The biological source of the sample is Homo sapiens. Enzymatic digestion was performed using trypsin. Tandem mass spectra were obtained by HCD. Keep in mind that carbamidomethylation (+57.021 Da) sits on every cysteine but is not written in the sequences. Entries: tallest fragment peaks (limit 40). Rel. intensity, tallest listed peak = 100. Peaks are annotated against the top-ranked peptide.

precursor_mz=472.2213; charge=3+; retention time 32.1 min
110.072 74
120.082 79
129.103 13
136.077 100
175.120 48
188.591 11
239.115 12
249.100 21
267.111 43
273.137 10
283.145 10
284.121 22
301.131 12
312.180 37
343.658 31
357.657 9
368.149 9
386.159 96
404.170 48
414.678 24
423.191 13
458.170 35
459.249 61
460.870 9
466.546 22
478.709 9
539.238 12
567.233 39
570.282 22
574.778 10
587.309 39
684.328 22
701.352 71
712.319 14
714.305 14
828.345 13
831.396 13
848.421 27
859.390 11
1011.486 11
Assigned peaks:
H immonium 110.072
F immonium 120.082
Y immonium 136.077
y1 175.120
a2 239.115
b2-H2O 249.100
b2 267.111
internal HY-CO 273.137
b4^2+ 284.121
internal HY 301.131
y2 312.180
b5^2+ 357.657
b3-H2O 386.159
b3 404.170
b6^2+ 414.678
y3 459.249
precursor-NH3^3+ 466.546
b7^2+ 478.709
a4 539.238
b4 567.233
y4-NH3 570.282
y8^2+ 574.778
y4 587.309
y5-NH3 684.328
y5 701.352
b5 714.305
b6 828.345
y6-NH3 831.396
y6 848.421
y7 1011.486
First choice: HEHYFNQFHR [99%]
Modified residues: none
Calculated mass: 1413.6327 Da
Mass error: +6.6 ppm
Protein: Calreticulin-3 (CALR3, Q96L12)
Residues: 371-380
Species: Homo sapiens
Measured neutral mass: 1413.642 Da